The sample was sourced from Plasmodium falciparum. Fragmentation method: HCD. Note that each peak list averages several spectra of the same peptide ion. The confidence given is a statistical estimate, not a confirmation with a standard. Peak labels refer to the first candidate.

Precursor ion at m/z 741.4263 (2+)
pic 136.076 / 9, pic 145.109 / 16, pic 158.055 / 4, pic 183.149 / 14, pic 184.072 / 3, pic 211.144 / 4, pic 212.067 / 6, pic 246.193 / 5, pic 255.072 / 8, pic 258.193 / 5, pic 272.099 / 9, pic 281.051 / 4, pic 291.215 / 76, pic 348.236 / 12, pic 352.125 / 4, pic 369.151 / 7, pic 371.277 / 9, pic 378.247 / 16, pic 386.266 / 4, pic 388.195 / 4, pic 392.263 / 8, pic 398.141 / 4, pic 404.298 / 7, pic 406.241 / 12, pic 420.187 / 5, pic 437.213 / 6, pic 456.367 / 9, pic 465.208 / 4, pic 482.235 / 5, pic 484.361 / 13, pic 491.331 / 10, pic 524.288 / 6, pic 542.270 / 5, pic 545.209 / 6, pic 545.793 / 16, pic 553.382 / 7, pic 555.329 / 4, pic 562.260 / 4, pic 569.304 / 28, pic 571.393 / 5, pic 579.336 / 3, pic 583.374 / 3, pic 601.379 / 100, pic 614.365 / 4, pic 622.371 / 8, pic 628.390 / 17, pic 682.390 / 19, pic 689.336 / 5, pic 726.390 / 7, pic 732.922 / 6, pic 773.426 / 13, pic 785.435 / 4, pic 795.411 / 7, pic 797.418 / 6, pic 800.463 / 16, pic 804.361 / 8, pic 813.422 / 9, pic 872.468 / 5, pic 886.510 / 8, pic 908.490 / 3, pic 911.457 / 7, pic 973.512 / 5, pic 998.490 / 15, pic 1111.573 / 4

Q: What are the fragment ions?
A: 291.215: y(1), 406.241: y(2), 569.304: y(3), 682.390: y(4), 797.418: y(5), 911.457: y(6), 998.490: y(7), 1111.573: y(8), 258.193: b(1), 371.277: b(2), 484.361: b(3), 571.393: b(4), 800.463: b(6), 553.382: b(4)-H2O, 456.367: a(3), 136.076: imm Y, 145.109: intact tag

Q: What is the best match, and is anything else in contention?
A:
  [+144.1021]-LLLSNDIYDK[+144.1021] 99%